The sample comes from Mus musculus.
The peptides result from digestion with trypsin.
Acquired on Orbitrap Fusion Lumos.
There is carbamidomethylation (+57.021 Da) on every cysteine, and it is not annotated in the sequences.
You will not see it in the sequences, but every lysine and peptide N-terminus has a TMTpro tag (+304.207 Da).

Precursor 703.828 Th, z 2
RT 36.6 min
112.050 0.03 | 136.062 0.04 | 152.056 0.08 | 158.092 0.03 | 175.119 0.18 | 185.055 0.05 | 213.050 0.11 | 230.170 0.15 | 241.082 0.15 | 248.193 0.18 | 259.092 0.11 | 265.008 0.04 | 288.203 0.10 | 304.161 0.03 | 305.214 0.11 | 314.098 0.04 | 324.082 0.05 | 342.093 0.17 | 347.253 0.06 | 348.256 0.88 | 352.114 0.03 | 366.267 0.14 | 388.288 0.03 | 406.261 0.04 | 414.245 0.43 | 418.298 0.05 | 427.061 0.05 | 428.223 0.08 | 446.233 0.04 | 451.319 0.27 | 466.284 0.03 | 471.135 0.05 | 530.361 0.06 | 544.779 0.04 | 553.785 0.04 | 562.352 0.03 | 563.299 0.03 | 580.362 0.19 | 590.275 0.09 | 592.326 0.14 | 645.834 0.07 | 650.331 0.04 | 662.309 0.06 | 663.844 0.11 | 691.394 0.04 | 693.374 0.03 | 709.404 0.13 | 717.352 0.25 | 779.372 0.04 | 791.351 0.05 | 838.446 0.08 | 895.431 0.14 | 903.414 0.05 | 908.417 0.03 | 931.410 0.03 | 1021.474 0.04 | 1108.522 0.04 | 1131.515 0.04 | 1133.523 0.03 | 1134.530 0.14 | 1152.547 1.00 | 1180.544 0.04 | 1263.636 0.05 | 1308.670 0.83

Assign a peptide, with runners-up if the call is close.
TADTSDGS(ph)LR, confident

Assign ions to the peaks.
414.245 y4-H3PO4; 717.352 y7-H3PO4; 175.119 y1; 895.431 b6; 592.326 b3; 305.214 intact tag; 288.203 y2; 903.414 y9-H3PO4; 406.261 b1; 1021.474 b8-H3PO4; 693.374 b4; 158.092 y1-NH3

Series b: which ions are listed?
b1, b3, b4 and b6.

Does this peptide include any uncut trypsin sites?
No site was missed.

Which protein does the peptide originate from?
Rootletin (Crocc, Q8CJ40), residues 478 to 487.